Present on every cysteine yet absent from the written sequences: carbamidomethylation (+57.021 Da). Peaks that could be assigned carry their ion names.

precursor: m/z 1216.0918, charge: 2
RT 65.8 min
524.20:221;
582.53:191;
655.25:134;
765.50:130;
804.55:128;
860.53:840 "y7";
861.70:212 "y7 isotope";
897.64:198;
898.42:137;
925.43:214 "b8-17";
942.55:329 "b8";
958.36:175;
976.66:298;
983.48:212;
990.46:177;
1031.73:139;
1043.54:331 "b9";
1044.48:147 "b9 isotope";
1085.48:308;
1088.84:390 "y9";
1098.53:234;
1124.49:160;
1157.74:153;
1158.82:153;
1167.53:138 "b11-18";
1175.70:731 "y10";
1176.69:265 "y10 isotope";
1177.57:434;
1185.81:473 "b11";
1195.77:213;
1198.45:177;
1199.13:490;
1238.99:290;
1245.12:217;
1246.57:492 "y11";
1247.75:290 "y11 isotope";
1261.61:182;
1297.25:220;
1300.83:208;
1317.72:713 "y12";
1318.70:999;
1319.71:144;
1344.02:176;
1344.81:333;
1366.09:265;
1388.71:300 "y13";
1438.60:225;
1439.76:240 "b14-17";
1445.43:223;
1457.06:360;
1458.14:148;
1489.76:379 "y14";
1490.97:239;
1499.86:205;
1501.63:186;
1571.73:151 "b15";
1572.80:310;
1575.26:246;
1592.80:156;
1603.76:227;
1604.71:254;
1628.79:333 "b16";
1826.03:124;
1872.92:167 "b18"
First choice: NEEDLDLLTAAASLDGPFPWTR
Probability: 99%
Elemental formula: C108H163N27O37; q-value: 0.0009; Source protein: Peptidase family m1 domain containing protein (ACA1_217330, L8GQB4); Protein positions: 660-681

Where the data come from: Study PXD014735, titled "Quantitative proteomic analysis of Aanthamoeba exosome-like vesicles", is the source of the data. Sampled organism(s): Acanthamoeba castellanii. Experimental condition: strain: ATCC 30010; material: extracellular vesicles from culture supernatant; medium: PYG medium (proteose peptone yeast extract glucose); extract: exosome-like vesicle protein, trypsin digest, desalted. The peptides come from proteins digested with trypsin. The mass spectrometer used was LTQ Orbitrap, with CID as the fragmentation method. Expect fragment mass errors of up to 0.5 m/z.